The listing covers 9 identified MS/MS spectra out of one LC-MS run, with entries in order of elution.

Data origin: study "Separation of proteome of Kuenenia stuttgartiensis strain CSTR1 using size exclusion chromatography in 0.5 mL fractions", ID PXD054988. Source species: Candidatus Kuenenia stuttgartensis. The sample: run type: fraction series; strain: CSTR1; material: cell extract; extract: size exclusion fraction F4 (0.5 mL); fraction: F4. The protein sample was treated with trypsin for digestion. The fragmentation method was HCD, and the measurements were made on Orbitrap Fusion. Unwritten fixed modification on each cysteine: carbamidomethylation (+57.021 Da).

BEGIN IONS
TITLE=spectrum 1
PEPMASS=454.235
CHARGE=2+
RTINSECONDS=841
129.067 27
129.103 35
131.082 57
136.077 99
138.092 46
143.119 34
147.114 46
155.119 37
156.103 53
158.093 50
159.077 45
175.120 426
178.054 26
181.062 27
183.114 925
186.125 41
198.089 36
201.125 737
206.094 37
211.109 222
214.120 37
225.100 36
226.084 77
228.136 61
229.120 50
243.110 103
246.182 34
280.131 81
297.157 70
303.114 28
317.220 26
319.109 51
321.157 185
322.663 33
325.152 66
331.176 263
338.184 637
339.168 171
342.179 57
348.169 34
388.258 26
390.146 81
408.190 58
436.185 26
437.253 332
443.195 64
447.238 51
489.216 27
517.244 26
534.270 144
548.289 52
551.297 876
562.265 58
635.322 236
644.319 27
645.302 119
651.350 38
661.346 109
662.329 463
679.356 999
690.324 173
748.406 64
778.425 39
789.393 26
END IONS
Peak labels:
  175.120 y1 +R
  338.184 y2 +Y
  437.253 y3 +V
  551.297 y4 +N
  679.356 y5 +Q
  778.425 y6 +V
  229.120 b2 +EV
  158.093 y1-NH3
  321.157 y2-NH3
  534.270 y4-NH3
  662.329 y5-NH3
  211.109 b2-H2O
  339.168 b3-H2O
  201.125 a2
  186.125 internal NV-CO
  214.120 internal NV
  228.136 internal VQ
  243.110 internal QN
  342.179 internal VQN
  136.077 imm Y
Leading candidate: EVQNVYR
Estimated probability: 0.99
Intensity explained: 62% | Protein: DNA-directed RNA polymerase subunit beta' (rpoC, Q1Q127) | Neutral mass: 906.455 Da
Apparently also in the isolation window: GTISCAAVK [z=2] - y1 147.114, b2 159.077, y2 246.182, y3 317.220, y4 388.258, y5 548.289, y6 635.322, y7 748.406

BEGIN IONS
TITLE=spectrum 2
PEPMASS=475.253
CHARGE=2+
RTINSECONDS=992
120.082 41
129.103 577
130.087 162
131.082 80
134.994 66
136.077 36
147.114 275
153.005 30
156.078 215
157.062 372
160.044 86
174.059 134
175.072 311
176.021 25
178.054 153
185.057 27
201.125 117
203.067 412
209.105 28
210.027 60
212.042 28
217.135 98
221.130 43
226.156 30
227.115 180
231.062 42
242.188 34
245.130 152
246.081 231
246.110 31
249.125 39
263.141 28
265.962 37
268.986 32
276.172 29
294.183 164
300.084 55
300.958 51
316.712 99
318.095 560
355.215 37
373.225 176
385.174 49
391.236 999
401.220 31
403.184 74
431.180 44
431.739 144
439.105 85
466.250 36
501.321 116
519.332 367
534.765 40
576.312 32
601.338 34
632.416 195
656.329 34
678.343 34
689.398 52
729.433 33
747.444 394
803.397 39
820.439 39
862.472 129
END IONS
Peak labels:
  147.114 y1 +K
  294.183 y2 +F
  391.236 y3 +P
  519.332 y4 +K
  632.416 y5 +I
  316.712 y5²⁺
  747.444 y6 +D
  862.472 y7 +D
  431.739 y7²⁺
  203.067 b2 +SD
  318.095 b3 +D
  431.180 b4 +I
  656.329 b6 +KP
  803.397 b7 +F
  129.103 y1-H2O
  130.087 y1-NH3
  276.172 y2-H2O
  373.225 y3-H2O
  501.321 y4-H2O
  729.433 y6-H2O
  185.057 b2-H2O
  300.084 b3-H2O
  175.072 a2
  403.184 a4
  466.250 parent-H2O²⁺
  217.135 internal PF-CO
  226.156 internal KP
  231.062 internal DD
  242.188 internal IK
  245.130 internal PF
  120.082 imm F
Leading candidate: SDDIKPFK
Estimated probability: 0.99
Intensity explained: 70% | Protein: DNA topoisomerase 1 (topA, Q1PYZ6) | Neutral mass: 948.491 Da

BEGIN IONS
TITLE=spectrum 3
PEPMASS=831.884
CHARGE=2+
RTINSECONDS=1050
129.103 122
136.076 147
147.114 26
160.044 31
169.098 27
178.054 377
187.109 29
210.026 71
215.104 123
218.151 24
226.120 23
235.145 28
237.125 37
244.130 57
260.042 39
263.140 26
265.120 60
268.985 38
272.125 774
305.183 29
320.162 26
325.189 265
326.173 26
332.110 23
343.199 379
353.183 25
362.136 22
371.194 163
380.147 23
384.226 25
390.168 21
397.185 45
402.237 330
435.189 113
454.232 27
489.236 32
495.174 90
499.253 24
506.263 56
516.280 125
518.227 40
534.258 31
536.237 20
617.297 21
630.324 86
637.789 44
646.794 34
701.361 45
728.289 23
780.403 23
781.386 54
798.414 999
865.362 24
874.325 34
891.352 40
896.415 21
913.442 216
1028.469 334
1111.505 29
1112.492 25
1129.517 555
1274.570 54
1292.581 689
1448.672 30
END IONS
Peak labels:
  147.114 y1 +K
  218.151 y2 +A
  305.183 y3 +S
  402.237 y4 +P
  516.280 y5 +N
  630.324 y6 +N
  701.361 y7 +A
  798.414 y8 +P
  913.442 y9 +D
  1028.469 y10 +D
  1129.517 y11 +T
  1292.581 y12 +Y
  646.794 y12²⁺
  1448.672 y14 +GV
  215.104 b2 +VD
  272.125 b3 +G
  371.194 b4 +V
  534.258 b5 +Y
  865.362 b8 +TDD
  129.103 y1-H2O
  384.226 y4-H2O
  499.253 y5-NH3
  780.403 y8-H2O
  781.386 y8-NH3
  896.415 y9-NH3
  1111.505 y11-H2O
  1112.492 y11-NH3
  1274.570 y12-H2O
  637.789 y12-H2O²⁺
  353.183 b4-H2O
  617.297 b6-H2O
  187.109 a2
  244.130 a3
  343.199 a4
  506.263 a5
  169.098 internal PA
  235.145 internal VY-CO
  237.125 internal YT-CO
  263.140 internal VY
  265.120 internal YT
  320.162 internal GVY
  332.110 internal TDD
  362.136 internal YTD-H2O
  380.147 internal YTD
  397.185 internal PANN
  435.189 internal DGVY
  495.174 internal YTDD
  136.076 imm Y
Leading candidate: VDGVYTDDPANNPSAK
Estimated probability: 0.99
Intensity explained: 85% | Protein: Uridylate kinase (pyrH, Q1Q2J3) | Neutral mass: 1661.753 Da

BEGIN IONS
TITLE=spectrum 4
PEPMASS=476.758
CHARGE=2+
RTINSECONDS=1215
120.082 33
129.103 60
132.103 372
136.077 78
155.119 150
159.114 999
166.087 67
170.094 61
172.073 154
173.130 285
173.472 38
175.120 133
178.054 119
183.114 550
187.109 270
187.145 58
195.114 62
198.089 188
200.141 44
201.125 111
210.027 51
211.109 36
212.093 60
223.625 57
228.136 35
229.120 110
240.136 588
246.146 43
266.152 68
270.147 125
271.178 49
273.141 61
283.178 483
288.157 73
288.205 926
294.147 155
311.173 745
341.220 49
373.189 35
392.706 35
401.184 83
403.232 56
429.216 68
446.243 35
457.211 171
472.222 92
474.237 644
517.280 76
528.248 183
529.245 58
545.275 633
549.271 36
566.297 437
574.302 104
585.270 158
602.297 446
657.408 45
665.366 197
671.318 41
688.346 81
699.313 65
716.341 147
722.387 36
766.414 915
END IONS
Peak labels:
  175.120 y1 +R
  288.205 y2 +I
  403.232 y3 +D
  566.297 y4 +Y
  665.366 y5 +V
  766.414 y6 +T
  187.109 b2 +SV
  288.157 b3 +T
  271.178 y2-NH3
  549.271 y4-NH3
  270.147 b3-H2O
  159.114 a2
  136.077 imm Y
Leading candidate: SVTVYDIR
Estimated probability: 0.99
Intensity explained: 35% | Protein: Strongly similar to cd1 nitrite reductase NirS (nirS, Q1Q4F5) | Neutral mass: 951.501 Da

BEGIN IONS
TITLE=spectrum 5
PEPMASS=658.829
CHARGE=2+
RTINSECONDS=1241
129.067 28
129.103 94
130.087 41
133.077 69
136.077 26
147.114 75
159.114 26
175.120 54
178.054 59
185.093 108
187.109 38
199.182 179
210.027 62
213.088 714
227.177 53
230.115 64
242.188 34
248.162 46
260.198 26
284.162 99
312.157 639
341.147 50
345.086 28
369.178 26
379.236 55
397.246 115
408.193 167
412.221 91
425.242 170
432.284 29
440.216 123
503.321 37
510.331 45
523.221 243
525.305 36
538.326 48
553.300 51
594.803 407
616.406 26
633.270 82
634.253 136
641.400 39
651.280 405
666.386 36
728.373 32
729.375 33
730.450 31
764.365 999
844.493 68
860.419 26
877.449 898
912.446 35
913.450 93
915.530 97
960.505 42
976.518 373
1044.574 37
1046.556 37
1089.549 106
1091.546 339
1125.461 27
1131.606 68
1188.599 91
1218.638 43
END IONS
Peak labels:
  147.114 y1 +K
  248.162 y2 +T
  408.193 y3 +C
  523.221 y4 +D
  651.280 y5 +Q
  764.365 y6 +L
  877.449 y7 +I
  976.518 y8 +V
  1091.546 y9 +D
  1188.599 y10 +P
  594.803 y10²⁺
  129.067 b2 +GA
  341.147 b4 +PD
  440.216 b5 +V
  553.300 b6 +I
  666.386 b7 +L
  129.103 y1-H2O
  130.087 y1-NH3
  633.270 y5-H2O
  634.253 y5-NH3
  860.419 y7-NH3
  412.221 a5
  525.305 a6
  185.093 internal PD-CO
  199.182 internal IL-CO
  213.088 internal PD
  227.177 internal IL
  312.157 internal PDV
  425.242 internal PDVI
  538.326 internal PDVIL
Leading candidate: GAPDVILQDCTK
Estimated probability: 0.99
Intensity explained: 80% | Neutral mass: 1315.643 Da

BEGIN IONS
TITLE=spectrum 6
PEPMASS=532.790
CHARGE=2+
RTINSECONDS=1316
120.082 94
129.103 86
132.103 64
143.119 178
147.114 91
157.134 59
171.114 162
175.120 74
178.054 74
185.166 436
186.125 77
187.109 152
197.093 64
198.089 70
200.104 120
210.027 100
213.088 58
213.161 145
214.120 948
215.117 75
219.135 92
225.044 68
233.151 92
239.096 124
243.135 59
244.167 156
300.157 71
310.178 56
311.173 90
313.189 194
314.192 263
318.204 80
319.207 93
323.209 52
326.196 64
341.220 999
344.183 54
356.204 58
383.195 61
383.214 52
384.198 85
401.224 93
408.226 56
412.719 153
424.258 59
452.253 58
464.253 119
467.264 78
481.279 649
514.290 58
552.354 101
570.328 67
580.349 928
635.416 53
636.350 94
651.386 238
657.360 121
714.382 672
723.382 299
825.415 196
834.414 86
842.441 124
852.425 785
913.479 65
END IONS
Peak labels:
  175.120 y1 +R
  636.350 y6
  723.382 y7 +S
  852.425 y8 +E
  213.161 b2 +VI
  834.414 y8-H2O
  185.166 a2
  120.082 imm F
Leading candidate: VIESGSGLFR
Estimated probability: 0.90
Intensity explained: 18% | Neutral mass: 1063.565 Da

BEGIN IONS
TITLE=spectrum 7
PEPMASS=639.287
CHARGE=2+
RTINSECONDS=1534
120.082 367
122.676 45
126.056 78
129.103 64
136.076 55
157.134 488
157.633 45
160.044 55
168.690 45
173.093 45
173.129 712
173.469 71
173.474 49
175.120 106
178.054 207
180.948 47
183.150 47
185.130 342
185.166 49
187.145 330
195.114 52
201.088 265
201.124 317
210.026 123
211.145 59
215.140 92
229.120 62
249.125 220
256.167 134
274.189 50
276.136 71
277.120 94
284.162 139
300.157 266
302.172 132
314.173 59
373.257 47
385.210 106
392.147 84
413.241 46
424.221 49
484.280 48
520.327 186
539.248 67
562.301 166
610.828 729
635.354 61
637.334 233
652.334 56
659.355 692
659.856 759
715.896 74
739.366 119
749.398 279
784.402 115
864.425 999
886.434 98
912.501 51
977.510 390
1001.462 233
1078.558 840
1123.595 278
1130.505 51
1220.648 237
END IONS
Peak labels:
  424.221 y3 +NYK
  539.248 y4 +D
  652.334 y5 +L
  739.366 y6 +S
  886.434 y7 +F
  1001.462 y8 +D
  1130.505 y9 +E
  277.120 b2 +FE
  392.147 b3 +D
  129.103 y1-H2O
  249.125 a2
  120.082 imm F
  136.076 imm Y
Leading candidate: FEDFSLDNYK
Estimated probability: 0.90
Intensity explained: 12% | Neutral mass: 1276.559 Da
Apparently also in the isolation window: ALAEVLPPPNKFPYTTR [z=3] - y1 175.120, b2 185.130, b3 256.167, b4 385.210, b5 484.280, y5 637.334, y6 784.402, y7 912.501, y9 1123.595, y10 1220.648

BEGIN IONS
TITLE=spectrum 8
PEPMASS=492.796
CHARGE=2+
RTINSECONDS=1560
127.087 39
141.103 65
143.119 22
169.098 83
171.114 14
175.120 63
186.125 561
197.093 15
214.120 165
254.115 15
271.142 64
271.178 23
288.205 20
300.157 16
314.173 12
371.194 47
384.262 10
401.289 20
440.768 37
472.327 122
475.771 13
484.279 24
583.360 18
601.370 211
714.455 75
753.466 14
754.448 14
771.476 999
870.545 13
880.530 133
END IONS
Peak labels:
  175.120 y1 +R
  288.205 y2 +L
  401.289 y3 +I
  472.327 y4 +A
  601.370 y5 +E
  714.455 y6 +I
  771.476 y7 +G
  870.545 y8 +V
  214.120 b2 +NV
  271.142 b3 +G
  271.178 y2-NH3
  384.262 y3-NH3
  583.360 y5-H2O
  753.466 y7-H2O
  754.448 y7-NH3
  197.093 b2-NH3
  254.115 b3-NH3
  186.125 a2
  484.279 parent-NH3²⁺
  143.119 internal GI-CO
  171.114 internal GI
  300.157 internal GIE
  314.173 internal IEA
  371.194 internal GIEA
Leading candidate: NVGIEAILR
Estimated probability: 0.99
Intensity explained: 87% | Protein: DNA-directed RNA polymerase subunit beta (rpoB, Q1Q128) | Neutral mass: 983.577 Da

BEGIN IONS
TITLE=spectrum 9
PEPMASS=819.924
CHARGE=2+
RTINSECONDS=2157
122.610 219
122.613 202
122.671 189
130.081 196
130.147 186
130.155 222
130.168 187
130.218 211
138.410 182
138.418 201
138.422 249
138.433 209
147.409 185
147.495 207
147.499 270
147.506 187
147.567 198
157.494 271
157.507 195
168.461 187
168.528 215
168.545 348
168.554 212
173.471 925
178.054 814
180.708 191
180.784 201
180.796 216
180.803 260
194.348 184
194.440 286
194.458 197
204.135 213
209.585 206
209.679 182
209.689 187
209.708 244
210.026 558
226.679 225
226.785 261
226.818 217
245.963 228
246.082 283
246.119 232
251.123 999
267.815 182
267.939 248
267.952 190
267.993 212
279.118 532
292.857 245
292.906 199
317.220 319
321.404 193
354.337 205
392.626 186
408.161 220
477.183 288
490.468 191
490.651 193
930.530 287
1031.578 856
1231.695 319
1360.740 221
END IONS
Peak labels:
  204.135 y2 +GK
  317.220 y3 +L
  930.530 y9
  1031.578 y10 +T
  1231.695 y12 +SI
  1360.740 y13 +E
  279.118 b2 +MF
  408.161 b3 +E
  477.183 b4-H2O
  251.123 a2
Leading candidate: MFESITNSLEAVLGK
Estimated probability: 0.90
Intensity explained: 24% | Protein: Signal recognition particle protein (Ffh, Q1Q248) | Neutral mass: 1637.833 Da